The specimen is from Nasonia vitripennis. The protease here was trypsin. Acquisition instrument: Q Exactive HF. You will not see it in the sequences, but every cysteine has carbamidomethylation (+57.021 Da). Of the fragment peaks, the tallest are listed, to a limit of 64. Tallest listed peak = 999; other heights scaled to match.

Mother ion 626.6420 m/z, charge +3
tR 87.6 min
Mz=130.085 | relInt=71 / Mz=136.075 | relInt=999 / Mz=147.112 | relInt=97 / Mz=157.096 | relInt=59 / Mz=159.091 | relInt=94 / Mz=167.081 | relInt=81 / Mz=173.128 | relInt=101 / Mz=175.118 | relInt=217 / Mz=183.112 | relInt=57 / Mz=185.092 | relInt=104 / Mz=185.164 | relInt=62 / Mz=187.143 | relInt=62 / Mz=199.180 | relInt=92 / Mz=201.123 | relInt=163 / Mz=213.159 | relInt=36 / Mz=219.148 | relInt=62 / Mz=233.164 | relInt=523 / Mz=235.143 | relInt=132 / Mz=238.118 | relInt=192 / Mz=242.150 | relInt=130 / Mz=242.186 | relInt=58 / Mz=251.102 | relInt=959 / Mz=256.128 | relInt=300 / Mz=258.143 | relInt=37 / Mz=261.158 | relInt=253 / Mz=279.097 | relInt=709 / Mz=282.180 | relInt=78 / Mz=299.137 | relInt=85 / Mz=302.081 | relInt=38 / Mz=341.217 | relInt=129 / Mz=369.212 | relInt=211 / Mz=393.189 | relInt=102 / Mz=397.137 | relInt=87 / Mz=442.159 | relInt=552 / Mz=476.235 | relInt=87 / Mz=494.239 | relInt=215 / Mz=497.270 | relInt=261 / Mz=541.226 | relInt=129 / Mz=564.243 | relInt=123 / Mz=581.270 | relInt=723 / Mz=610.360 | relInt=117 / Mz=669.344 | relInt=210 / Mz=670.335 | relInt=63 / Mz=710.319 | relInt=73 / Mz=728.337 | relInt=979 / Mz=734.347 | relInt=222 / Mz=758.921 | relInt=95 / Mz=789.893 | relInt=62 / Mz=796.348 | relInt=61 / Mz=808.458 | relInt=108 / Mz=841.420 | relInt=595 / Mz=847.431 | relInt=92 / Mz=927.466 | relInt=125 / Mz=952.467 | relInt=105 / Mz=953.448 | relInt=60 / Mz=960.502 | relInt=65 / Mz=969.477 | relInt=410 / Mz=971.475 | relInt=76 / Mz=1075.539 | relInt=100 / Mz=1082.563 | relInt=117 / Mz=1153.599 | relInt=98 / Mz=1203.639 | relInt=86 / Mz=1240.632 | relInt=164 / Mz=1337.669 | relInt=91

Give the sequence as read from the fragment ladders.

The precursor ion at m/z 626.6420 carries charge 3+, so its neutral mass is 1876.904 Da.

Beginning at water plus a proton (19.018), read the y ions from the C-terminus:
y1 175.118: +156.100 = R
y3 393.189: +218.071 = a gap that could be A + M(+15.99), or M + S
y4 494.239: +101.050 = T
y5 581.270: +87.031 = S
y6 728.337: +147.067 = F
y7 841.420: +113.083 = L/I
y8 969.477: +128.057 = Q
y9 1082.563: +113.086 = L/I
y10 1153.599: +71.036 = A
y11 1240.632: +87.033 = S
Last y ion to whole peptide (MH+): 637.28 = an unassigned stretch

b series from the N-terminal end, starting value H+ (1.007):
b2 279.097: +278.090 = a gap that could be D + Y, or F + M, or M + M(+15.99)
b3 442.159: +163.062 = Y
b4 541.226: +99.067 = V
b? 796.348: +255.122 = an unassigned stretch

Given the precursor mass, the b ion at 541.226 and the y ion at 1240.632 break bonds that are 97.06 apart: P

So far the sequence reads [278.090]YVPSALQLFST[218.071]R, with masses in place of the unread parts. L stands for leucine or isoleucine, which have the same mass.

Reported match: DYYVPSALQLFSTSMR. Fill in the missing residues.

- DY: calculated 278.090, observed 278.090
- SM: calculated 218.073, observed 218.071
The peptide's calculated mass is 1876.903 Da.

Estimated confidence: almost certain
Peak identities: 175.118 is y1, 393.189 is y3, 494.239 is y4, 581.270 is y5, 728.337 is y6, 841.420 is y7, 969.477 is y8, 1082.563 is y9, 1153.599 is y10, 1240.632 is y11, 669.344 is y12^2, 279.097 is b2, 442.159 is b3, 541.226 is b4, 796.348 is b7, 564.243 is y5-NH3, 710.319 is y6-H2O, 251.102 is a2, 157.096 is int. PS-CO, 167.081 is int. PS-H2O, 185.092 is int. PS, 233.164 is int. LF-CO, 238.118 is int. PSA-H2O, 242.150 is int. LQ, 256.128 is int. PSA, 261.158 is int. LF, 369.212 is int. PSAL, 497.270 is int. PSALQ, 136.075 is Y immonium